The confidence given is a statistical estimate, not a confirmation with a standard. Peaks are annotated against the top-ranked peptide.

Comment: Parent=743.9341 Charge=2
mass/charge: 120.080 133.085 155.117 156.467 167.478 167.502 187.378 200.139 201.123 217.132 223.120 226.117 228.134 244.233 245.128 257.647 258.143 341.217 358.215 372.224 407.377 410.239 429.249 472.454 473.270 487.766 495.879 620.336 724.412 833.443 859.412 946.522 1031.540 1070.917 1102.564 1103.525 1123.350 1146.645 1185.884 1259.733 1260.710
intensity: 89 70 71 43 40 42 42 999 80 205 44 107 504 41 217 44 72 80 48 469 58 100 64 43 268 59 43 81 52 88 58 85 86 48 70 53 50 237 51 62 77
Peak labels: {"imm. F": 120.08, "a2": 200.14, "int IS": 201.12, "int PQ": 226.12, "b2": 228.13, "y2-NH3": 258.14, "b3": 341.22, "y3": 372.22, "b4-H2O": 410.24, "y4": 473.27, "y5": 620.34, "y7": 833.44, "y8": 946.52, "y10": 1146.65, "y11": 1259.73}
Sequence: NIISLLNVFTPQK 99%
PTMs: none
Chemical formula: C69H115N17O19
Cleavages seen: 7 of 12
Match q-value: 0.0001
Order not fixed by the main ion series: N1-I2, S4-L5, N7-V8, P11-K13

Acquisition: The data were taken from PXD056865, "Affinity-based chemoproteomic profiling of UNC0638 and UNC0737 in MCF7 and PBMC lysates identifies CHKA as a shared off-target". Sample source (organism): Homo sapiens. Conditions of this sample: strain: peripheral blood mononuclear cells; material: whole cell lysate; extract: affinity pull-down on immobilised UNC0965 (biotinylated UNC0638). Protease used: trypsin. Tandem mass spectra were obtained on Q Exactive. The software merged each recognised isotope cluster into one peak at charge 1.